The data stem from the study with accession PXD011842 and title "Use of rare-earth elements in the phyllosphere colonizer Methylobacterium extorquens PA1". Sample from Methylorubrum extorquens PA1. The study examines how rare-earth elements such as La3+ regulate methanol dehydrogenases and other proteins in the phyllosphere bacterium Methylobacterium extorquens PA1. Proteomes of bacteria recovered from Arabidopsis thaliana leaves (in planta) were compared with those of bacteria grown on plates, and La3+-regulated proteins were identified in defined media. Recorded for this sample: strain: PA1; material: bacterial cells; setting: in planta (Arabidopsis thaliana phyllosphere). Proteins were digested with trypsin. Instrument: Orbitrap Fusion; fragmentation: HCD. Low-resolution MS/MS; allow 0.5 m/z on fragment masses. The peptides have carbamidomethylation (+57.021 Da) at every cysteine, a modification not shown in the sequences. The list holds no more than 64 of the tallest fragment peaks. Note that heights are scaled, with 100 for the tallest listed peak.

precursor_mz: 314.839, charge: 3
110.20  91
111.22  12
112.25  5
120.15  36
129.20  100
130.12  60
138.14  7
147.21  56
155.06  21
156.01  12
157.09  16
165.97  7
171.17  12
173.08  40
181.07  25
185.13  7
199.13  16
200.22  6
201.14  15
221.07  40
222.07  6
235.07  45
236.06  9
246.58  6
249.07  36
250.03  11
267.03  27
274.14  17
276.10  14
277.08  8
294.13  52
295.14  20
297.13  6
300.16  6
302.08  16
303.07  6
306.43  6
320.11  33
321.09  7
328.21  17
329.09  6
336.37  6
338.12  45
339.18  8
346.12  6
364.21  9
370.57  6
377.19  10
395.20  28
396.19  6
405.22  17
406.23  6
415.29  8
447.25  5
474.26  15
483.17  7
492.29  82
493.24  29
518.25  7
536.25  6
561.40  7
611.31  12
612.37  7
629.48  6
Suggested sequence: IAEHPTFK
Match confidence: firm, 99%
Alternative assignments: none
Modifications: none
Formula: C44H67N11O12
Calculated monoisotopic mass: 941.4971 Da
Matched intensity: 35%
Backbone bonds with an ion: 7 of 7
Precursor neutral mass: 941.495 Da
Order not shown by the fragments: none
Marked peaks:
110.20  91 = immonium H
111.22  12 = ?
112.25  5 = ?
120.15  36 = immonium F
129.20  100 = ?
130.12  60 = ?
138.14  7 = ?
147.21  56 = y_1
155.06  21 = ?
156.01  12 = ?
157.09  16 = a_2
165.97  7 = ?
171.17  12 = ?
173.08  40 = ?
181.07  25 = ?
185.13  7 = b_2
199.13  16 = ?
200.22  6 = ?
201.14  15 = ?
221.07  40 = ?
222.07  6 = ?
235.07  45 = ?
236.06  9 = ?
246.58  6 = ?
249.07  36 = ?
250.03  11 = ?
267.03  27 = ?
274.14  17 = ?
276.10  14 = y_2-H2O
277.08  8 = ?
294.13  52 = y_2
295.14  20 = ?
297.13  6 = ?
300.16  6 = ?
302.08  16 = ?
303.07  6 = ?
306.43  6 = ?
320.11  33 = ?
321.09  7 = ?
328.21  17 = ?
329.09  6 = ?
336.37  6 = ?
338.12  45 = ?
339.18  8 = ?
346.12  6 = ?
364.21  9 = ?
370.57  6 = ?
377.19  10 = y_3-H2O
395.20  28 = y_3
396.19  6 = y_3 iso1
405.22  17 = ?
406.23  6 = ?
415.29  8 = y_7++
447.25  5 = ?
474.26  15 = ?
483.17  7 = ?
492.29  82 = y_4
493.24  29 = y_4 iso1
518.25  7 = ?
536.25  6 = ?
561.40  7 = ?
611.31  12 = ?
612.37  7 = ?
629.48  6 = y_5